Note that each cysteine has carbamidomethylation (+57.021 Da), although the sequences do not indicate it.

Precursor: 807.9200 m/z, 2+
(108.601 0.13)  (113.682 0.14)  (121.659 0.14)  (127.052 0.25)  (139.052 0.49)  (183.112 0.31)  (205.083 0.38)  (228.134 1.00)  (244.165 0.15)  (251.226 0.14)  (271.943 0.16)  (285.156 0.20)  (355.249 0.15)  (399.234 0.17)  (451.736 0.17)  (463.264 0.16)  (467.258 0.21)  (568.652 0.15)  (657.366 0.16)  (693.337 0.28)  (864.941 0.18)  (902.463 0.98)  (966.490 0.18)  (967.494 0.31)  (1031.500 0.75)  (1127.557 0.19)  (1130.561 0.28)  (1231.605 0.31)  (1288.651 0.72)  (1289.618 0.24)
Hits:
- GAVVGTVEPVDEVTSR, strong, 90%
Molecular formula: C68H115N19O26
Precursor mass error: -0.4 ppm
Share of listed intensity explained: 49%
Cleavages seen: 6 of 15
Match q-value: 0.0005
Protein match: Myb-like domain-containing protein (LOC112273491, A0A2K1IUS1)
Protein positions: 721-736
Species: Physcomitrium patens
Measured neutral mass: 1613.825 Da
Order taken from the database: G1-V3, P9-R16
Interpreted peaks: 228.134 b3+ | 451.736 y8++ | 467.258 b6-H2O+ | 902.463 y8+ | 1031.500 y9+ | 1130.561 y10+ | 1231.605 y11+ | 1288.651 y12+

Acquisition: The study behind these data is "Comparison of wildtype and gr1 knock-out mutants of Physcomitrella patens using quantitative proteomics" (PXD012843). Material from Physcomitrium patens was analysed. The study asks how loss of the plastid/mitochondrial glutathione reductase GR1 affects the moss proteome and redox balance. Wild-type background (redox sensor line) and gr1 knockout protonema were metabolically labelled with 15N and mixed, under low light or after 1 h of high light, with one label swap per light condition. Sample conditions: material: protonema; treatment: high light; time: 1 h; mixed genotypes: wild type background (plastid roGFP2 sensor line) and gr1 knockout. Protein cleavage by trypsin. Instrument: Q Exactive; fragmentation: HCD.